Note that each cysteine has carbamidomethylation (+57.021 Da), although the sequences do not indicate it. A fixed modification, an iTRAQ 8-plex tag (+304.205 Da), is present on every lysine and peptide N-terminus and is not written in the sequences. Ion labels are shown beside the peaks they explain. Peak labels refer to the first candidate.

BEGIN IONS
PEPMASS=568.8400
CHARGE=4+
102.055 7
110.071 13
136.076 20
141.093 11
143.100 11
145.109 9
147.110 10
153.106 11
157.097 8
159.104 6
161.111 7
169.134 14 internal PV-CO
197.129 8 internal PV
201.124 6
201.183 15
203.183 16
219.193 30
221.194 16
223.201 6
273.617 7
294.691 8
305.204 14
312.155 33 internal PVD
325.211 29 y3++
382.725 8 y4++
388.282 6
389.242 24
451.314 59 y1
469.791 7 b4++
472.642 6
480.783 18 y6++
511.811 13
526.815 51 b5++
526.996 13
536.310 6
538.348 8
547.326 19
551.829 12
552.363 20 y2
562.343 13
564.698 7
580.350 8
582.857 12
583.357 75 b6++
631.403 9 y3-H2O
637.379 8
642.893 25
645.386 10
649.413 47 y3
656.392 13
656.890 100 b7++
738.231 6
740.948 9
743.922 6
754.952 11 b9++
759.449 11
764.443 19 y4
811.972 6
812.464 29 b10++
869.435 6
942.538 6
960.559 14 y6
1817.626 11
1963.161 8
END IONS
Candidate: SGGKNLFPVDPTK 0.99
Molecular formula: C82[13C]21H170N25[15N]3O28
Precursor mass error: -2.0 ppm
Explained intensity: 52%
Order not shown by the fragments: S1-K4, P8-V9

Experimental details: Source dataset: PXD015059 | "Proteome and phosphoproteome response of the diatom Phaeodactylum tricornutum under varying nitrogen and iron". Sample species: Phaeodactylum tricornutum. The sample: material: cells; fraction: fraction 3. Source instrument: LTQ Orbitrap Velos.